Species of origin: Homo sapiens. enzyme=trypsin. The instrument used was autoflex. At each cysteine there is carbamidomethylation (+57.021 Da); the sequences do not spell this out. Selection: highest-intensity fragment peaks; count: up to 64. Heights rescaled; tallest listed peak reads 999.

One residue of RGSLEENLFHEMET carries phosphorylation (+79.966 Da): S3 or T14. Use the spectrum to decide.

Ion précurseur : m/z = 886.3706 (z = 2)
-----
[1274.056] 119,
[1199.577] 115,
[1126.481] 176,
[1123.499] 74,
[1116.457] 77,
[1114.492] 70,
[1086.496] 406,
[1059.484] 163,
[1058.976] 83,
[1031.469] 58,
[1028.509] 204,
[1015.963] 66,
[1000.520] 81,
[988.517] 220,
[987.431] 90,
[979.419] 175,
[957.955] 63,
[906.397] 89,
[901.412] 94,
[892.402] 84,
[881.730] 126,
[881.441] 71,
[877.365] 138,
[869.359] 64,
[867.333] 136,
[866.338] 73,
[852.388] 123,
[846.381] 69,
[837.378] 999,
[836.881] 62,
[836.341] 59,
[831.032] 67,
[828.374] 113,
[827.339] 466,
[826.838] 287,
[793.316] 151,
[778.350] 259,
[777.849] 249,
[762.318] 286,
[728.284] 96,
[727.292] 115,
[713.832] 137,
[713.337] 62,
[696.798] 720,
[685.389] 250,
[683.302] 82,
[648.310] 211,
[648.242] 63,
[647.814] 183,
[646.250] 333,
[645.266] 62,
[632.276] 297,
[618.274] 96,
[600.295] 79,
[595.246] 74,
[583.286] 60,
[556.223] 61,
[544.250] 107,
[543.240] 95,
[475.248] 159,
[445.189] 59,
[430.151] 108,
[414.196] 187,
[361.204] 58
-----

The ion evidence from b10(2+) at 632.276, y5 at 646.250 and b11(2+) at 696.798 matches a modified S3 and not a modification on T14. The modification is located at S3, i.e. RGS(ph)LEENLFHEMET.

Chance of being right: 0.99
Identified fragments: 646.250 -> y5; 793.316 -> y6; 906.397 -> y7; 866.338 -> b7; 979.419 -> b8; 1126.481 -> b9; 632.276 -> b10(2+); 696.798 -> b11(2+); 762.318 -> b12(2+); 826.838 -> b13(2+); 881.441 -> b8-H3PO4; 1028.509 -> b9-H3PO4; 583.286 -> b10-H3PO4(2+); 647.814 -> b11-H3PO4(2+); 777.849 -> b13-H3PO4(2+); 837.378 -> prec-H3PO4(2+); 877.365 -> prec-H2O(2+); 648.310 -> b11-H3PO4(2+) isotope; 778.350 -> b13-H3PO4(2+) isotope; 827.339 -> b13(2+) isotope